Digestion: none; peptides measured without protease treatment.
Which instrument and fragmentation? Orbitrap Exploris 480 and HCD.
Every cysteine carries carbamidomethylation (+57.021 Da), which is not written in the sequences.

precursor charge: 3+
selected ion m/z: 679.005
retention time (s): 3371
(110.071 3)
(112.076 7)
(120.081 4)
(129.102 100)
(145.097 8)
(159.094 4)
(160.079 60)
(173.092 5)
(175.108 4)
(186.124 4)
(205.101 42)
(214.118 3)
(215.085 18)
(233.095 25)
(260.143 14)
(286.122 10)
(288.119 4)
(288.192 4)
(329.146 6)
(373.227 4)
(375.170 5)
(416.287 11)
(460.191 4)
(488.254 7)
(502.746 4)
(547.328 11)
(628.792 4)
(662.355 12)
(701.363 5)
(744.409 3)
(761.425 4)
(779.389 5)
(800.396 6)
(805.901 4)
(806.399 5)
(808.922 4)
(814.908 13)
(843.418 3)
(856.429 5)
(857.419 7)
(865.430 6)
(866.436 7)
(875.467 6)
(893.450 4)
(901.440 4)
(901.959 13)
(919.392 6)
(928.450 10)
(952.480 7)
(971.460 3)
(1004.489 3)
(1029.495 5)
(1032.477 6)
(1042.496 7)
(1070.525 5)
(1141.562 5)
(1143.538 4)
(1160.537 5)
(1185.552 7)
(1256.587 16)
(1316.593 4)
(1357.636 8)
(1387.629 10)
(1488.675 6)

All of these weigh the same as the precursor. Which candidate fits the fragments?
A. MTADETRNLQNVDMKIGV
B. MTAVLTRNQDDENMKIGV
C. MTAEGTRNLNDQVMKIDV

Option A.

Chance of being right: 99%
Fragment assignments:
175.108: y2
288.192: y3
416.287: y4
547.328: y5
662.355: y6
761.425: y7
875.467: y8
744.409: y13²⁺
808.922: y14²⁺
866.436: y15²⁺
901.959: y16²⁺
952.480: y17²⁺
233.095: b2
919.392: b8
1032.477: b9
1160.537: b10
1488.675: b13
893.450: y16-NH3²⁺
215.085: b2-H2O
286.122: b3-H2O
628.792: b11-H2O²⁺
205.101: a2
1004.489: a9
288.119: internal TAD
329.146: internal NVD
373.227: internal MKI
375.170: internal DMK
488.254: internal DMKI